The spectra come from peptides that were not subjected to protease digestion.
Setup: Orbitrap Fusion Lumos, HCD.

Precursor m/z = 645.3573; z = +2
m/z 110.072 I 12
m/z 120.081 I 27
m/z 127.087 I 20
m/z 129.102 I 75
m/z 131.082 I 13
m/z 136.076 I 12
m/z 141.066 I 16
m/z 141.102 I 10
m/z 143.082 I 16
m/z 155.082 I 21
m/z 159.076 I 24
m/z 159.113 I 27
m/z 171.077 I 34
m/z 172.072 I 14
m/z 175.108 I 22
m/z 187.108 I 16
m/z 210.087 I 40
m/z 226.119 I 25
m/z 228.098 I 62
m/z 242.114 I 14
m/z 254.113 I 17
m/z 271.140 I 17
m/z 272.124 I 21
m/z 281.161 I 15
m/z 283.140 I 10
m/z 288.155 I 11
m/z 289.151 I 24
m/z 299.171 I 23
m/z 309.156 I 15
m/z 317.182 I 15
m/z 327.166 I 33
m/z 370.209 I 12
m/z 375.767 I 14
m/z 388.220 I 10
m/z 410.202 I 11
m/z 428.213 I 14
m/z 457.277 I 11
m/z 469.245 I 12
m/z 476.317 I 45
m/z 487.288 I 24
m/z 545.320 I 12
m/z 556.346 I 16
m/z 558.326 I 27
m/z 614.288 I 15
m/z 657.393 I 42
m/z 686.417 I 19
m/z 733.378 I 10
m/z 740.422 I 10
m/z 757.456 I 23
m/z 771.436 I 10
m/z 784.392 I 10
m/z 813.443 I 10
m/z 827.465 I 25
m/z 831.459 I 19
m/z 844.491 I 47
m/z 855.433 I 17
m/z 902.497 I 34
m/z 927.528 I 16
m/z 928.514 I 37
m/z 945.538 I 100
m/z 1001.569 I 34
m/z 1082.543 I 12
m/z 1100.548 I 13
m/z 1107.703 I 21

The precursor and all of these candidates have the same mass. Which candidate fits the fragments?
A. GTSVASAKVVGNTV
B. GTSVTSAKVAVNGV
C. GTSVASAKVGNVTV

B, GTSVTSAKVAVNGV. b and y ions with a match: 2 for A, 12 for B and 2 for C.

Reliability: almost certain, 99%
Peak assignments:
  131.08 a2
  141.07 b2-H2O
  159.08 b2
  159.11 int SV-CO
  172.07 int NG
  175.11 y2
  187.11 int SV
  228.10 b3-H2O
  271.14 y3-H2O
  272.12 y3-NH3
  288.16 int TSV
  289.15 y3
  327.17 b4-H2O
  370.21 y4-H2O
  388.22 y4
  428.21 b5-H2O
  558.33 y6
  686.42 y7
  757.46 y8
  813.44 b9-H2O
  827.47 y9-NH3
  831.46 b9
  844.49 y9
  902.50 b10
  927.53 y10-H2O
  928.51 y10-NH3
  945.54 y10
  1001.57 b11